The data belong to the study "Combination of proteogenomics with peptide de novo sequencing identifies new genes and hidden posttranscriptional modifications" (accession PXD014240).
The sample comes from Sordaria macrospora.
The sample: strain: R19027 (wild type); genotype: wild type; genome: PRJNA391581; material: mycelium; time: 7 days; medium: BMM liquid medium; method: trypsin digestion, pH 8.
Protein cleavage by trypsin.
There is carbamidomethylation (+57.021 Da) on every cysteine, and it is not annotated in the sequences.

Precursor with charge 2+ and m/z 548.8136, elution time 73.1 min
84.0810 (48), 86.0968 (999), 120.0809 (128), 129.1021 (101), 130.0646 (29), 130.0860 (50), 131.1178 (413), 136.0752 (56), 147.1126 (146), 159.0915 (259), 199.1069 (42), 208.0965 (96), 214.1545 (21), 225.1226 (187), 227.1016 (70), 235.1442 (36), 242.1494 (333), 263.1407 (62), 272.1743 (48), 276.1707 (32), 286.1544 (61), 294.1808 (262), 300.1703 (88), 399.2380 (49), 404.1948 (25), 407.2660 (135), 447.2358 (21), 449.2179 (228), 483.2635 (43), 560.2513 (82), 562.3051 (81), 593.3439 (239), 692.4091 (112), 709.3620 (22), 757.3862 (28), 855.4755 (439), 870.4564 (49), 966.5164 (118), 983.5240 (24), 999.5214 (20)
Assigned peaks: 147.1126 is y1+, 294.1808 is y2+, 407.2660 is y3+, 593.3439 is y4+, 692.4091 is y5+, 855.4755 is y6+, 242.1494 is b2+, 129.1021 is y1-H2O+, 130.0860 is y1-NH3+, 276.1707 is y2-H2O+, 225.1226 is b2-NH3+, 214.1545 is a2+, 235.1442 is internal YV-CO, 263.1407 is internal YV, 272.1743 is internal WL-CO, 286.1544 is internal VW, 300.1703 is internal WL, 399.2380 is internal VWL, 447.2358 is internal WLF, 449.2179 is internal YVW, 562.3051 is internal YVWL, 84.0810 is immonium K-NH3, 86.0968 is immonium L/I, 120.0809 is immonium F, 136.0752 is immonium Y, 159.0915 is immonium W
Best hit: LQYVWLFK 0.99
Modified residues: none
Calculated mass: 1095.6117 Da
Bond coverage: 6 of 7
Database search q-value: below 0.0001
Source protein: GID complex catalytic subunit 2 (SMACR_01585, A0A8S9A0R7)
Organism: Sordaria macrospora